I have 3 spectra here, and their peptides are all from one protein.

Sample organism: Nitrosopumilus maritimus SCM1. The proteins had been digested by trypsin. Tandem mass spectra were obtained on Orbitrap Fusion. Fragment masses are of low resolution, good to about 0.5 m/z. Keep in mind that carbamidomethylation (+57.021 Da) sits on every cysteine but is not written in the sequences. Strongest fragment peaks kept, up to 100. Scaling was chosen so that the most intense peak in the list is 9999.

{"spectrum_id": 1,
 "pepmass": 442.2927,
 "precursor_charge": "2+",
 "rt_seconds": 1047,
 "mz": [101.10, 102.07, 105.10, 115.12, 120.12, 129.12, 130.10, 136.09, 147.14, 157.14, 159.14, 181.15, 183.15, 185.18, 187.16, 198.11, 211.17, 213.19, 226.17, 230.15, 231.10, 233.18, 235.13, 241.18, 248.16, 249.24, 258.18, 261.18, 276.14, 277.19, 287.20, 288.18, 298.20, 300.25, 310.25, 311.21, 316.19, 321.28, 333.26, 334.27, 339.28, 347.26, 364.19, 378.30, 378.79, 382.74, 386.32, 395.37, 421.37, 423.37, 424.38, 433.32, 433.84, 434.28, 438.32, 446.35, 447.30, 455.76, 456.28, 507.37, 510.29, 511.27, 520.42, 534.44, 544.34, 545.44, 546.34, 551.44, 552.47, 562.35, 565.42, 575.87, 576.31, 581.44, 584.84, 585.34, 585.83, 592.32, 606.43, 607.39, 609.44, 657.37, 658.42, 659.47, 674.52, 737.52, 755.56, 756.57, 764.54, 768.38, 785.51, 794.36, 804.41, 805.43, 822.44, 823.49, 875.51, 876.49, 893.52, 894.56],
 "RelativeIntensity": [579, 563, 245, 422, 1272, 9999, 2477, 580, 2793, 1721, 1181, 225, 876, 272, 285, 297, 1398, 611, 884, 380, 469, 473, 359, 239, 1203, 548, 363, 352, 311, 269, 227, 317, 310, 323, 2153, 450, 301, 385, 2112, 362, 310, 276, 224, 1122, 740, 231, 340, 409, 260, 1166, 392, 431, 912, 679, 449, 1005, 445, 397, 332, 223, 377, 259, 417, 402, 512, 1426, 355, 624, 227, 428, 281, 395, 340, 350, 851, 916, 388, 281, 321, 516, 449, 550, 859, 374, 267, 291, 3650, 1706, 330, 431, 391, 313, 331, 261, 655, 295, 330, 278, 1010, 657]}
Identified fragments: 147.14: y1; 333.26: y2; 446.35: y3; 545.44: y4; 658.42: y5; 755.56: y6; 378.30: y6++; 226.17: b2; 339.28: b3; 438.32: b4; 551.44: b5; 129.12: y1-H2O; 316.19: y2-NH3; 321.28: b3-H2O; 421.37: b4-NH3; 534.44: b5-NH3; 159.14: immonium W; 546.34: y4 iso1; 552.47: b5 iso1; 659.47: y5 iso1; 756.57: y6 iso1
Leading candidate: KPIVIWK, 99%

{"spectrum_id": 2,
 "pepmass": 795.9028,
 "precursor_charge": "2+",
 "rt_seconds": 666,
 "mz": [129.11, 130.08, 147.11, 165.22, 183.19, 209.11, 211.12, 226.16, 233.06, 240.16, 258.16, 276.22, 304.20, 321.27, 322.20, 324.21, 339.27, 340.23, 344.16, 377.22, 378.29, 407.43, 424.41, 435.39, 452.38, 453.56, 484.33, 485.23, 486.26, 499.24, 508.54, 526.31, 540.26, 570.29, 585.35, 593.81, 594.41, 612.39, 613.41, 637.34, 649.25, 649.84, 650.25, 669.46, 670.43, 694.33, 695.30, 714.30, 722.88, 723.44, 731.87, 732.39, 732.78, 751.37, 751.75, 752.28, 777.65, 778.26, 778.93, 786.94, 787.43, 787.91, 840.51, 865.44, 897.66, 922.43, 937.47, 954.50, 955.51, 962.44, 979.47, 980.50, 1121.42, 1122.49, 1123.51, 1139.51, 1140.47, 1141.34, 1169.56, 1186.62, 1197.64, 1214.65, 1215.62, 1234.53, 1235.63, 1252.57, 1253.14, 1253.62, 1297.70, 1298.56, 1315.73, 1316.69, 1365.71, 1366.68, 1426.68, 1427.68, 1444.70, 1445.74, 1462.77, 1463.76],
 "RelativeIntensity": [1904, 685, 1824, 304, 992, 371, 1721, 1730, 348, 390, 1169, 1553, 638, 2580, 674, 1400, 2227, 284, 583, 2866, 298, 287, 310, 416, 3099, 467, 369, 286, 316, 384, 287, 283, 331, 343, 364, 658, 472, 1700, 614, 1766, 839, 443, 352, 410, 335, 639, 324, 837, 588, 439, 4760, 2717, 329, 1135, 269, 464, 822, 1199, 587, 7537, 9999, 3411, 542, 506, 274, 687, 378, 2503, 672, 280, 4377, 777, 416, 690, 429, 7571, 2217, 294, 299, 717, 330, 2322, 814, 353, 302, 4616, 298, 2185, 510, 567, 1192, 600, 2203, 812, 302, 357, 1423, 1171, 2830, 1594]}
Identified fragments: 147.11: y1; 276.22: y2; 377.22: y3; 540.26: y4; 637.34: y5; 694.33: y6; 751.37: y7; 865.44: y8; 922.43: y9; 979.47: y10; 1139.51: y11; 570.29: y11++; 1252.57: y12; 1365.71: y13; 1462.77: y14; 731.87: y14++; 226.16: b2; 339.27: b3; 452.38: b4; 612.39: b5; 669.46: b6; 840.51: b8; 954.50: b10; 1214.65: b12; 1315.73: b13; 1444.70: b14; 129.11: y1-H2O; 258.16: y2-H2O; 962.44: y10-NH3; 1121.42: y11-H2O; 1122.49: y11-NH3; 1234.53: y12-H2O; 209.11: b2-NH3; 321.27: b3-H2O; 435.39: b4-NH3; 594.41: b5-H2O; 937.47: b10-NH3; 1197.64: b12-NH3; 1297.70: b13-H2O; 1298.56: b13-NH3; 1426.68: b14-H2O; 1427.68: b14-NH3; 1186.62: a12; 786.94: precursor-H2O++; 378.29: y3 iso1; 453.56: b4 iso1; 613.41: b5 iso1; 695.30: y6 iso1; 955.51: b10 iso1; 980.50: y10 iso1; 1123.51: y11-NH3 iso1; 1140.47: y11 iso1; 1215.62: b12 iso1; 1316.69: b13 iso1; 1366.68: y13 iso1; 1463.76: y14 iso1
Leading candidate: KPLLCGGNGGPYTEK, 99%

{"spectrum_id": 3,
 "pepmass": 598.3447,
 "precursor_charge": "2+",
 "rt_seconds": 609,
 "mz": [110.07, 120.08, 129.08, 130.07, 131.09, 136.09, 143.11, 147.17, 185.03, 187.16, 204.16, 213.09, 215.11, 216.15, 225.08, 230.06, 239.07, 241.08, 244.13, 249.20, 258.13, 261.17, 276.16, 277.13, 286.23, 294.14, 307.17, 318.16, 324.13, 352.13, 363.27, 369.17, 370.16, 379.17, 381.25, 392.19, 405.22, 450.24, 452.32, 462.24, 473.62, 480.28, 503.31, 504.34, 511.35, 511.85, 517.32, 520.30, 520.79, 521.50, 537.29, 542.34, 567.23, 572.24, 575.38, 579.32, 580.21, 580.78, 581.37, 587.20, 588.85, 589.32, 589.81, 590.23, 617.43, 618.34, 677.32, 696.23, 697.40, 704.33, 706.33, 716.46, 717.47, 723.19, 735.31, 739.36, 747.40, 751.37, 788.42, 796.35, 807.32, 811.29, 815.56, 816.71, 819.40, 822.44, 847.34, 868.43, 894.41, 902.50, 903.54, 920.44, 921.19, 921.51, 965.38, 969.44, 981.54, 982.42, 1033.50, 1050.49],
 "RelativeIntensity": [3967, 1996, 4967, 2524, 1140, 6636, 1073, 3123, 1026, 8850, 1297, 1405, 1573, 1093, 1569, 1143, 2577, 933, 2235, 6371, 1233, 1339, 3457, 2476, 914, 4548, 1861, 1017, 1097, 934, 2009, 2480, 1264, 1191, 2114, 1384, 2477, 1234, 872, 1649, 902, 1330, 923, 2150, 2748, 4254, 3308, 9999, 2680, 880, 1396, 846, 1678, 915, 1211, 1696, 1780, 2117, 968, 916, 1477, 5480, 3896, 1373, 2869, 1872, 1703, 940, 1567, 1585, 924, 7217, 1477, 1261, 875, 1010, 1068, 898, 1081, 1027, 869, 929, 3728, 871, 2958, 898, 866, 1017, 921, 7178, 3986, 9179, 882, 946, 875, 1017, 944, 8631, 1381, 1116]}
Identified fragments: 147.17: y1; 204.16: y2; 261.17: y3; 318.16: y4; 405.22: y5; 504.34: y6; 617.43: y7; 716.46: y8; 815.56: y9; 902.50: y10; 520.30: y11++; 294.14: b3; 381.25: b4; 480.28: b5; 579.32: b6; 187.16: y2-NH3; 276.16: b3-H2O; 363.27: b4-H2O; 462.24: b5-H2O; 452.32: a5; 129.08: a2 or y1-H2O; 589.32: precursor-H2O++; 110.07: immonium H; 717.47: y8 iso1; 816.71: y9 iso1; 903.54: y10 iso1
Leading candidate: GVHSVVIVSGGGK, 99%

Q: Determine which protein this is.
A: 3-hydroxypropionate--CoA ligase [ADP-forming] (Nmar_1309, A9A2G6).

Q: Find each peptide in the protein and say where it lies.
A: GVHSVVIVSGGGK (336-348), KPIVIWK (483-489), KPLLCGGNGGPYTEK (656-670).

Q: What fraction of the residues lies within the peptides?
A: Coverage = 35/705 residues = 5%.